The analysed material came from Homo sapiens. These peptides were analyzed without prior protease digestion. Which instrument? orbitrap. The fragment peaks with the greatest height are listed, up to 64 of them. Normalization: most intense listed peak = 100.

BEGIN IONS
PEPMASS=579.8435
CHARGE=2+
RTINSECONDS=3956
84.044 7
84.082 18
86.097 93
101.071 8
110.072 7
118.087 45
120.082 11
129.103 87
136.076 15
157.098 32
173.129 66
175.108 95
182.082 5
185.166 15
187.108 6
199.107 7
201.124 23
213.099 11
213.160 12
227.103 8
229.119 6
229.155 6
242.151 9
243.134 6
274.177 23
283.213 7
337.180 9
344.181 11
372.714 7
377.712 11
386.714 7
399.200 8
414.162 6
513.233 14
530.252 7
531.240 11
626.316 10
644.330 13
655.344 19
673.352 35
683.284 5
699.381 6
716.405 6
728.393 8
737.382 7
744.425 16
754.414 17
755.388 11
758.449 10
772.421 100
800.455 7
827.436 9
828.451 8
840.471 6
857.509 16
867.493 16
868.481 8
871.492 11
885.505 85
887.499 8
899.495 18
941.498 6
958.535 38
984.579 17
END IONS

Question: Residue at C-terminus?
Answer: Valine (V)

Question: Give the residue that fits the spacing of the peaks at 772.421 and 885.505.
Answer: It works out to 113.084, which fits leucine or isoleucine (L/I) (residue mass 113.084).

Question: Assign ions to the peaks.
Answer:
ion	m/z
y1	118.087
y2	175.108
y3	274.177
b6	673.352
b6++	337.180
b7	772.421
b7++	386.714
b8	885.505
b9	984.579
y2-H2O	157.098
b6-H2O	655.344
b7-H2O	754.414
b7-NH3	755.388
b7-H2O++	377.712
b8-H2O	867.493
b8-NH3	868.481
a7	744.425
a8	857.509
int. LS-CO	173.129
int. VI-CO	185.166
int. LS	201.124
int. VI	213.160
Imm-E-H2O	84.044
Imm-K-NH3	84.082
Imm-L/I	86.097

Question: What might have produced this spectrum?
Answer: KLSENTVIVGV 0.99

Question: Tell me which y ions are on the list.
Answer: y1, y2 and y3.